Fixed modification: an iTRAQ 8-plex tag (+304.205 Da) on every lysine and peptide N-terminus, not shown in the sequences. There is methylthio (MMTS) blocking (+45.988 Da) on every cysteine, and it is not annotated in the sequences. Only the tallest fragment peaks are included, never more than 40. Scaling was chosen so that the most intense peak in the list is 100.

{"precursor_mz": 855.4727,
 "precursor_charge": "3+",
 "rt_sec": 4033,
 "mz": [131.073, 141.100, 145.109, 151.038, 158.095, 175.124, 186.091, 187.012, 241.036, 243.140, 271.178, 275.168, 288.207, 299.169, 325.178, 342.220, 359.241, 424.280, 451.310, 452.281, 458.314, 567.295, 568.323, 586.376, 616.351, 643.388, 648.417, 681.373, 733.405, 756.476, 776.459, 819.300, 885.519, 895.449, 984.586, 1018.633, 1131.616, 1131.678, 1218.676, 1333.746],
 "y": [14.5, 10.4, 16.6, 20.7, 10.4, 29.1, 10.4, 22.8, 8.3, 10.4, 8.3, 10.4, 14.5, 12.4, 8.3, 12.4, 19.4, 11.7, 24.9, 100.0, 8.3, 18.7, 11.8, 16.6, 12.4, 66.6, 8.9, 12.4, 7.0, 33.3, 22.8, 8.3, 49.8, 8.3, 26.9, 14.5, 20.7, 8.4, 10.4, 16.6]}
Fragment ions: 452.281 b1+, 643.388 y6+, 885.519 y8+, 756.476 y7+, 984.586 y9+, 776.459 b4+, 359.241 y3+, 586.376 y5+, 288.207 y2+, 342.220 y3-NH3+, 424.280 a1+, 1218.676 y11+, 158.095 y1-NH3+, 271.178 y2-NH3+, 458.314 y4+
Sequence: FPVQLENVDSFVELGQVALR
Est. probability: 99%
Alternative assignments: none
Modified residues: only the fixed ones
Elemental formula: C110[13C]7H186N29[15N]O34
Explained intensity: 54%
Bonds covered: 11 of 19
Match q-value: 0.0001
Protein: Nicastrin (NCSTN, Q92542)
Location: 352-371
Species: Homo sapiens
Neutral mass: 2563.396 Da
Order taken from the database: P2-Q4, L5-D9, S10-F11, L19-R20

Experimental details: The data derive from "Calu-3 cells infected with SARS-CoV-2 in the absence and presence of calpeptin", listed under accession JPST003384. Material from Homo sapiens was analysed. Sample conditions: strain: Calu-3; material: cells. Enzyme used for proteolysis: trypsin. Acquisition instrument: TripleTOF 5600.